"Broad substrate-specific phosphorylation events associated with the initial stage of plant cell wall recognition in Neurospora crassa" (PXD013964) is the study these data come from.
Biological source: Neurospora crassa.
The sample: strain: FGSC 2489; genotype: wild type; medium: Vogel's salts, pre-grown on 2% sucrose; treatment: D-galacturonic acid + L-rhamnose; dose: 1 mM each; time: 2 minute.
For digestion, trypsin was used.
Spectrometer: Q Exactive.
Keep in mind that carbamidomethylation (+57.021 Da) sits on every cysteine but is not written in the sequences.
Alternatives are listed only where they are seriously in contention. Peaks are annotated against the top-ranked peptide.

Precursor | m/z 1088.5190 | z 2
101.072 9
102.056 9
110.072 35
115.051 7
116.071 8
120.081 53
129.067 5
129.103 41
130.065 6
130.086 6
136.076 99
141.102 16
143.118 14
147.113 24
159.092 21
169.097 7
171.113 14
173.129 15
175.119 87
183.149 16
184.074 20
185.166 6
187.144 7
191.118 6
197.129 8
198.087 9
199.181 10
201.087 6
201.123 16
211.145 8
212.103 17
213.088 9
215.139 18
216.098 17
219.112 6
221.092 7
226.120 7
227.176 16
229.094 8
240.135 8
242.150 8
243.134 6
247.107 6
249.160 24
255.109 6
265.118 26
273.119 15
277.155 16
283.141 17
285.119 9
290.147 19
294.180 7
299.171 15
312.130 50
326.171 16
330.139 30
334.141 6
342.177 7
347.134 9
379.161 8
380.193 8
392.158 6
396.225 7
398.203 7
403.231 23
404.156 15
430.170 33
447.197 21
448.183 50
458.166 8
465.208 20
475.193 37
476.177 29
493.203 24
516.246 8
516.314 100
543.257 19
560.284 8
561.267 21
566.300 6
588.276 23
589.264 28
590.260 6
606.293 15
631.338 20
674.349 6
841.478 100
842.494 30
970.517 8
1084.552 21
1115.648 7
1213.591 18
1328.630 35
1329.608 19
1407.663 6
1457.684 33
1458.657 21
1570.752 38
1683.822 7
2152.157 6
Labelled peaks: 175.119 [y(1)], 290.147 [y(2)], 403.231 [y(3)], 516.314 [y(4)], 631.338 [y(5)], 841.478 [y(7)], 970.517 [y(8)], 1084.552 [y(9)], 1213.591 [y(10)], 1328.630 [y(11)], 1457.684 [y(12)], 1570.752 [y(13)], 1683.822 [y(14)], 115.051 [b(2)], 229.094 [b(3)], 330.139 [b(4)], 493.203 [b(5)], 606.293 [b(6)], 273.119 [y(2)-NH3], 312.130 [b(4)-H2O], 475.193 [b(5)-H2O], 476.177 [b(5)-NH3], 588.276 [b(6)-H2O], 589.264 [b(6)-NH3], 465.208 [a(5)], 183.149 [internal-PL-CO], 198.087 [internal-NT-H2O], 199.181 [internal-IL-CO], 211.145 [internal-PL], 215.139 [internal-LE-CO], 216.098 [internal-NT], 227.176 [internal-IL], 243.134 [internal-LE], 247.107 [internal-TY-H2O], 249.160 [internal-YI-CO], 265.118 [internal-TY], 277.155 [internal-YI], 326.171 [internal-PLD], 379.161 [internal-NTY], 102.056 [imm(E)], 136.076 [imm(Y)]
Ranked matches:
* GGNTYILEDENEPLDLLDR	0.99
Modified residues: none; Bonds covered: 16 of 18; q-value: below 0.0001; Protein's organism: Neurospora crassa; Neutral mass: 2175.023 Da; Residues whose order the peaks leave open: P13-L14